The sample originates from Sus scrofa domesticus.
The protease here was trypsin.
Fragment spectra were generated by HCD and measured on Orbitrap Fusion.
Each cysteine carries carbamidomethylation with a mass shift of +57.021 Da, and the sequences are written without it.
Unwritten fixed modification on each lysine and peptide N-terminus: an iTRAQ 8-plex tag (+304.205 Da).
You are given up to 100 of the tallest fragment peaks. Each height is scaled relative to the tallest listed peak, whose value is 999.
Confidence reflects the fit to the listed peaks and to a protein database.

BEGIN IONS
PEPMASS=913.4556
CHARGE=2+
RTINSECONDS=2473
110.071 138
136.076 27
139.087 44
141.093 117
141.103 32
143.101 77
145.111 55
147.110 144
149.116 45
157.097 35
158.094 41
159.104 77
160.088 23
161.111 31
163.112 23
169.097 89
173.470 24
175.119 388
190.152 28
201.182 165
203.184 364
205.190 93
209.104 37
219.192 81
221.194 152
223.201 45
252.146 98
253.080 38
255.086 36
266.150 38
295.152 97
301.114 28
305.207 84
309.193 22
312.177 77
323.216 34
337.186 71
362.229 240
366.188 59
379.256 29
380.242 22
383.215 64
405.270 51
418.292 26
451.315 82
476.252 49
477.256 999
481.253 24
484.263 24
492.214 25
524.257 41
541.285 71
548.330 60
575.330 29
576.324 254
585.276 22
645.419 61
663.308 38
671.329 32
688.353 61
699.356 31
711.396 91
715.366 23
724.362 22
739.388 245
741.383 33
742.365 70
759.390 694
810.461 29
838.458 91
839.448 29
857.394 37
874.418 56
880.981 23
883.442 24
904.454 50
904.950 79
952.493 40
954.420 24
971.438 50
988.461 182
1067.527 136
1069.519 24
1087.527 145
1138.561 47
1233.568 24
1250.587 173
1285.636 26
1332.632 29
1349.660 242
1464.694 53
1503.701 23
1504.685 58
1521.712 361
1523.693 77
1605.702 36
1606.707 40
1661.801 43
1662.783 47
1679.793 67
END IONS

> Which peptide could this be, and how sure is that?
GDVYVNDAFGTAHR
How sure: confident

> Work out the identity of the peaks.
175.12 -> y1, 312.18 -> y2, 383.22 -> y3, 484.26 -> y4, 541.29 -> y5, 688.35 -> y6, 759.39 -> y7, 874.42 -> y8, 988.46 -> y9, 1087.53 -> y10, 1250.59 -> y11, 1349.66 -> y12, 1464.69 -> y13, 362.23 -> b1, 477.26 -> b2, 576.32 -> b3, 739.39 -> b4, 838.46 -> b5, 952.49 -> b6, 1067.53 -> b7, 1138.56 -> b8, 1285.64 -> b9, 158.09 -> y1-NH3, 295.15 -> y2-NH3, 366.19 -> y3-NH3, 524.26 -> y5-NH3, 671.33 -> y6-NH3, 741.38 -> y7-H2O, 742.37 -> y7-NH3, 857.39 -> y8-NH3, 971.44 -> y9-NH3, 1069.52 -> y10-H2O, 1233.57 -> y11-NH3, 1332.63 -> y12-NH3, 548.33 -> a3, 711.40 -> a4, 810.46 -> a5, 904.45 -> parent-H2O++, 904.95 -> parent-NH3++, 209.10 -> int(AH), 301.11 -> int(NDA), 476.25 -> int(VYVN), 110.07 -> immonium H, 136.08 -> immonium Y

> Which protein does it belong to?
Phosphoglycerate kinase 1 (PGK1, Q7SIB7), residues 158 to 171 (not unique: other genes encoding it, 5).

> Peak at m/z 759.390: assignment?
The signal at m/z 759.390 is annotated y7: the last 7 residues (AFGTAHR), charge 1+.

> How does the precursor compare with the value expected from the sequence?
A theoretical m/z of 913.4604 puts the error at -5.2 ppm.